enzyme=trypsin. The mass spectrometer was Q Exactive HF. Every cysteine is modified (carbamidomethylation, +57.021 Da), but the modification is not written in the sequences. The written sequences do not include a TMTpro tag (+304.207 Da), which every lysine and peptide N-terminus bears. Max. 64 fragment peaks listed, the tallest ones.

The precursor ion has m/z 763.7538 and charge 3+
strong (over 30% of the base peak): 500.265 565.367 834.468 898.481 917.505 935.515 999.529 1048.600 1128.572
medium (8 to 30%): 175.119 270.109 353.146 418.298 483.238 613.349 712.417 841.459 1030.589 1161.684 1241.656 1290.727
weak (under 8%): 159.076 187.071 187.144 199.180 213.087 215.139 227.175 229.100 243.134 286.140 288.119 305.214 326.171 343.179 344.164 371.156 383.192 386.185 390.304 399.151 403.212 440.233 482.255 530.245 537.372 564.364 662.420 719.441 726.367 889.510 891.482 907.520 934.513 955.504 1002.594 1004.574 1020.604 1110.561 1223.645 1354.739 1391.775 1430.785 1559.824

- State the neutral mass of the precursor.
  2288.240 Da, from (m/z − 1.00728) × 3.

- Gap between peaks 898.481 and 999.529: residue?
  Taking the difference yields 101.048, in agreement with threonine (T), residue mass 101.048.

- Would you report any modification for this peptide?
  No reportable modification.

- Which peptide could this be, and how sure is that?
  IFPGDTILETGEVIPPMR, 99%

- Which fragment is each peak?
  159.076 internal-TG, 175.119 y1, 187.071 internal-GE, 187.144 internal-TI-CO, 199.180 internal-IL-CO, 215.139 internal-TI, 227.175 internal-IL, 229.100 internal-PM, 243.134 internal-LE, 270.109 internal-PGD, 286.140 internal-GEV, 288.119 internal-ETG, 305.214 whole tag, 371.156 internal-PGDT, 386.185 y3-NH3, 390.304 a1, 403.212 y3, 418.298 b1, 482.255 y4-H2O, 483.238 y4-NH3, 500.265 y4, 537.372 a2, 565.367 b2, 613.349 y5, 662.420 b3, 712.417 y6, 719.441 b4, 834.468 b5, 841.459 y7, 898.481 y8, 907.520 a6, 917.505 b6-H2O, 935.515 b6, 999.529 y9, 1020.604 a7, 1030.589 b7-H2O, 1048.600 b7, 1110.561 y10-H2O, 1128.572 y10, 1161.684 b8, 1223.645 y11-H2O, 1241.656 y11, 1290.727 b9, 1354.739 y12, 1391.775 b10, 1430.785 b11-H2O, 1559.824 b12-H2O

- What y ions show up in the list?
  y1, y3, y4, y5, y6, y7, y8, y9, y10, y11 and y12.

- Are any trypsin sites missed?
  No site was missed.

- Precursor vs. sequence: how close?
  The deviation from the calculated m/z of 763.7543 is -0.7 ppm.